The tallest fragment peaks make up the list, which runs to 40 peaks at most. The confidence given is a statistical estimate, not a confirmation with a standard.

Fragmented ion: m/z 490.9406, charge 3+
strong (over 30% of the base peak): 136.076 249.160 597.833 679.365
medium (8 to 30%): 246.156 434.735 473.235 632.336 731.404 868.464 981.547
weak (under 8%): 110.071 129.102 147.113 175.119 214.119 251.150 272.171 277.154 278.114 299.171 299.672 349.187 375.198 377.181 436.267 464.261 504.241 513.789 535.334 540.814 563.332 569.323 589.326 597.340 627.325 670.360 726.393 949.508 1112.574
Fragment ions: 175.119 y1 +R, 246.156 y2 +A, 375.198 y3 +E, 504.241 y4 +E, 632.336 y5 +K, 731.404 y6 +V, 868.464 y7 +H, 434.735 y7 2+, 981.547 y8 +L, 540.814 y9 2+ +V, 569.323 y10 2+ +G, 597.833 y11 2+ +G, 679.365 y12 2+ +Y, 277.154 b2 +IY, 670.360 y12-H2O 2+, 249.160 a2, 214.119 int GGV, 251.150 int LH, 278.114 int YGG, 377.181 int YGGV, 110.071 imm. H, 136.076 imm. Y
Best hit: IYGGVLHVKEEAR
How sure: 99%
PTMs: none; Calculated monoisotopic mass: 1469.7991 Da; Precursor mass error: +0.6 ppm; Share of listed intensity explained: 84%; Cleavages seen: 12 of 12; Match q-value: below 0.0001; Protein match: Uncharacterized protein (Amuc_2133, B2UPR4); Location: 173-185; Taxon: Akkermansia muciniphila

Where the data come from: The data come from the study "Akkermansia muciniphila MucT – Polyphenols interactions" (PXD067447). Source species: Akkermansia muciniphila ATCC BAA-835. Experimental condition: strain: MucT (ATCC BAA-835); material: cells; medium: basal medium; treatment: vehicle control; time: 12 h. Digest: trypsin. Tandem mass spectra were obtained on Orbitrap Exploris 480 by means of HCD fragmentation.